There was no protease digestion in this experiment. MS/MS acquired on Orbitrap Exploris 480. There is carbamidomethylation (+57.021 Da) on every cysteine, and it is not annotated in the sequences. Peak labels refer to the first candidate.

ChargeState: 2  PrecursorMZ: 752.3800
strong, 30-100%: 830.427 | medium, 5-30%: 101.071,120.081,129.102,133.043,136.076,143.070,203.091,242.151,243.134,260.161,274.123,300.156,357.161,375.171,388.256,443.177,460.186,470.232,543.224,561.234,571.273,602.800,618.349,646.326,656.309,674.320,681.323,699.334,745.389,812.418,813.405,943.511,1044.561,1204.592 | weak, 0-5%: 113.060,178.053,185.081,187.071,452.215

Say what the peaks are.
[(260.161, "y2 +QI"), (388.256, "y3 +K"), (618.349, "y5 +TE"), (830.427, "y7 +PD"), (943.511, "y8 +L"), (1044.561, "y9 +T"), (1204.592, "y10 +C"), (602.800, "y10 2+"), (187.071, "b2 +AD"), (300.156, "b3 +I"), (460.186, "b4 +C"), (561.234, "b5 +T"), (674.320, "b6 +L"), (242.151, "y2-H2O"), (243.134, "y2-NH3"), (812.418, "y7-H2O"), (813.405, "y7-NH3"), (543.224, "b5-H2O"), (656.309, "b6-H2O"), (646.326, "a6"), (274.123, "int IC"), (357.161, "int ICT-H2O"), (375.171, "int ICT"), (443.177, "int PDTE"), (571.273, "int PDTEK"), (699.334, "int PDTEKQ"), (101.071, "Q immonium"), (133.043, "C(cam) immonium")]

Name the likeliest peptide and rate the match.
ADICTLPDTEKQI (0.90)